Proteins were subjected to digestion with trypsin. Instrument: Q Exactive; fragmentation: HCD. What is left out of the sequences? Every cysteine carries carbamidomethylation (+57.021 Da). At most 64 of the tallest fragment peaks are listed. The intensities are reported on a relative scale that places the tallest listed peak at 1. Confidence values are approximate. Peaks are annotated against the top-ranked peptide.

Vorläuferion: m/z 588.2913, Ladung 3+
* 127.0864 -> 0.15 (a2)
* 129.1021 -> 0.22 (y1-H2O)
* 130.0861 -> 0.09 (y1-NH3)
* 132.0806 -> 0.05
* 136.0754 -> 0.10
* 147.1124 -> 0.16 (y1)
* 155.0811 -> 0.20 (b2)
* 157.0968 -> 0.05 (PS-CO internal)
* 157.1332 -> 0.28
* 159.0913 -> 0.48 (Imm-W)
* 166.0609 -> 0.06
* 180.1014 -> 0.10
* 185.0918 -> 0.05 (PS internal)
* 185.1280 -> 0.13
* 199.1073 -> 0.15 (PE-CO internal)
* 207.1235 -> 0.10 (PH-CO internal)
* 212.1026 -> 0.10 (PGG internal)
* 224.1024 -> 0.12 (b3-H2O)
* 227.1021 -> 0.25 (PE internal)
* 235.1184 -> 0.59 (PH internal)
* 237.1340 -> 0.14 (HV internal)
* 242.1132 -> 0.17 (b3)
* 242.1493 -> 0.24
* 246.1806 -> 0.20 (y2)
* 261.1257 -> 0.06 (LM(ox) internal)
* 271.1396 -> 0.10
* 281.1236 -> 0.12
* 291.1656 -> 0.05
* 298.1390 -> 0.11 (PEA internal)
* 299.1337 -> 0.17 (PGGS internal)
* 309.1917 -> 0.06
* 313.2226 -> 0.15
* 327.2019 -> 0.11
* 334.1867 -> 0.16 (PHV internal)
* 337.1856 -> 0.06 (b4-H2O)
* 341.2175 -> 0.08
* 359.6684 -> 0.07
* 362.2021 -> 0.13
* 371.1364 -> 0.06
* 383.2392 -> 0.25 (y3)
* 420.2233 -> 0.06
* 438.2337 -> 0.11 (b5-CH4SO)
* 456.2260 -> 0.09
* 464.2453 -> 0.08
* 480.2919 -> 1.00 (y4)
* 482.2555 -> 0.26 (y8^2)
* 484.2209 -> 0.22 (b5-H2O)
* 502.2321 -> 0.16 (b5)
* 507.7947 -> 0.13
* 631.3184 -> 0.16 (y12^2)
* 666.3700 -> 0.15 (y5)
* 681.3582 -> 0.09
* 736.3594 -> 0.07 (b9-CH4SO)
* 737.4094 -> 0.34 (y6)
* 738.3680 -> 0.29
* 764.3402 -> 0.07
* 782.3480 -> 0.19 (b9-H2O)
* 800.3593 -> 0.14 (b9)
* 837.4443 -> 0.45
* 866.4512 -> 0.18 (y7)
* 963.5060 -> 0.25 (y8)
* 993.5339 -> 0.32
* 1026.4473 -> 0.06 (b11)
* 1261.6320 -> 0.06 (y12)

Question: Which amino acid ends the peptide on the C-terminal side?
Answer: Lysine (K).

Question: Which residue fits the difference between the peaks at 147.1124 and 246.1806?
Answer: A residue mass of 99.0684, that of valine (V), matches the observed gap of 99.0682.

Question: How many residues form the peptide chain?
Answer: The peptide has 17 residues.

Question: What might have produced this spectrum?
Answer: GPSLM(ox)PGGSPEAWPHVK [very high]